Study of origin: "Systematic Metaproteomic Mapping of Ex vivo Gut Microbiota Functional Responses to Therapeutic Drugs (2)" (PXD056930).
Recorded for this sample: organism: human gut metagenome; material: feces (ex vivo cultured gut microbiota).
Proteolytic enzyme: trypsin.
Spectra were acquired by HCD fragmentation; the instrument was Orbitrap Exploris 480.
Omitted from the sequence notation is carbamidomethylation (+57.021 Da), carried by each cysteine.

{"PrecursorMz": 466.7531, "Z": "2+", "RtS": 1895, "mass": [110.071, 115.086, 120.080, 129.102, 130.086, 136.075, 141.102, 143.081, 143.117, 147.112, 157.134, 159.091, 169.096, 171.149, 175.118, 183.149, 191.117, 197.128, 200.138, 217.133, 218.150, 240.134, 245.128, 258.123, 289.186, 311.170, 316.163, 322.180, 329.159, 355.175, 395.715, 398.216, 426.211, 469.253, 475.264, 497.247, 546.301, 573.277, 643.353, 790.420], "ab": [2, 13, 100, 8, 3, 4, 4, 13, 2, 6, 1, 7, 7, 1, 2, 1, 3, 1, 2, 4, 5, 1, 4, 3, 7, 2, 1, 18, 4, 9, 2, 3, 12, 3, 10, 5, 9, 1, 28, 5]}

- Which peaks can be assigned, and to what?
  147.112 -> y1, 218.150 -> y2, 289.186 -> y3, 475.264 -> y4, 546.301 -> y5, 643.353 -> y6, 322.180 -> y6++, 790.420 -> y7, 395.715 -> y7++, 143.081 -> b2, 129.102 -> y1-H2O, 130.086 -> y1-NH3, 200.138 -> y2-H2O, 115.086 -> a2, 141.102 -> int PA-CO, 169.096 -> int PA, 217.133 -> int FP-CO, 245.128 -> int FP, 258.123 -> int AW, 316.163 -> int AFP, 329.159 -> int AWA, 355.175 -> int PAW, 426.211 -> int PAWA, 497.247 -> int PAWAA, 120.080 -> imm F, 159.091 -> imm W

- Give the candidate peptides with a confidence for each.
  AAFPAWAAK (99%)

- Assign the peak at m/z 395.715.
  mz=395.715; ion=y7++; description=the last 7 residues (FPAWAAK), charge 2+

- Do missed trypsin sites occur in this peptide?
  No site was missed.